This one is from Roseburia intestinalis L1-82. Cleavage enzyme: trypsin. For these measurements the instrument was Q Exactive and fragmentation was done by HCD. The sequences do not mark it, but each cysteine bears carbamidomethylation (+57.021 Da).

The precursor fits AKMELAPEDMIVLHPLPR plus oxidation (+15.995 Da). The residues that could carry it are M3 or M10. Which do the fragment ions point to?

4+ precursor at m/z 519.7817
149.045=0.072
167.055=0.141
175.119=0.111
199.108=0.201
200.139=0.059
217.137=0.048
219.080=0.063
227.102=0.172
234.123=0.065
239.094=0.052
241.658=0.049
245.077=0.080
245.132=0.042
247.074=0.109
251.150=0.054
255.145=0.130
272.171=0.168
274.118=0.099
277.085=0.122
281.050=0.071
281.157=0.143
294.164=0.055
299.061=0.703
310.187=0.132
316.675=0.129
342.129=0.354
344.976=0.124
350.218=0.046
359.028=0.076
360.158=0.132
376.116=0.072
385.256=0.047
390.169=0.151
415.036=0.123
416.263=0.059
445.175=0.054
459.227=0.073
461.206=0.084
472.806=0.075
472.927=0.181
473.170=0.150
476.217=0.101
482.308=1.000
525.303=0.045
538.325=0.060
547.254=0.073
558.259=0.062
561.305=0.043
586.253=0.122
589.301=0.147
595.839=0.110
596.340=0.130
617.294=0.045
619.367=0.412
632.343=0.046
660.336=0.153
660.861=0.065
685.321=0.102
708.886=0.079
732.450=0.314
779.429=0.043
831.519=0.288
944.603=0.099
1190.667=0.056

Site = M3; peptide = AKM(+15.99)ELAPEDMIVLHPLPR. What is seen for y12^3 at 472.927, b5 at 589.301 and b6 at 660.336 fits M3 and does not fit M10.

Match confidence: 99%
Assigned peaks: [(175.12, "y1"), (199.11, "int PE-CO"), (200.14, "b2"), (217.14, "int MI-CO"), (219.08, "int DM-CO"), (227.10, "int PE"), (241.66, "y4^2"), (245.08, "int ED"), (245.13, "int MI"), (247.07, "int DM"), (251.15, "int LH"), (255.15, "y2-NH3"), (272.17, "y2"), (277.09, "int M(+15.99)E"), (310.19, "y5^2"), (342.13, "int PED"), (350.22, "int VLH"), (360.16, "int DMI"), (376.12, "int EDM"), (385.26, "y3"), (390.17, "int M(+15.99)EL"), (416.26, "y7^2"), (459.23, "int DMIV"), (461.21, "int M(+15.99)ELA"), (472.81, "y8^2"), (472.93, "y12^3"), (473.17, "int PEDM"), (476.22, "b4"), (482.31, "y4"), (525.30, "b5-CH4SO"), (538.33, "y9^2"), (561.31, "a5"), (586.25, "int PEDMI"), (589.30, "b5"), (595.84, "y10^2"), (596.34, "b6-CH4SO"), (619.37, "y5"), (632.34, "a6"), (660.34, "b6"), (685.32, "int PEDMIV"), (708.89, "y12^2"), (732.45, "y6"), (831.52, "y7"), (944.60, "y8"), (1190.67, "y10")]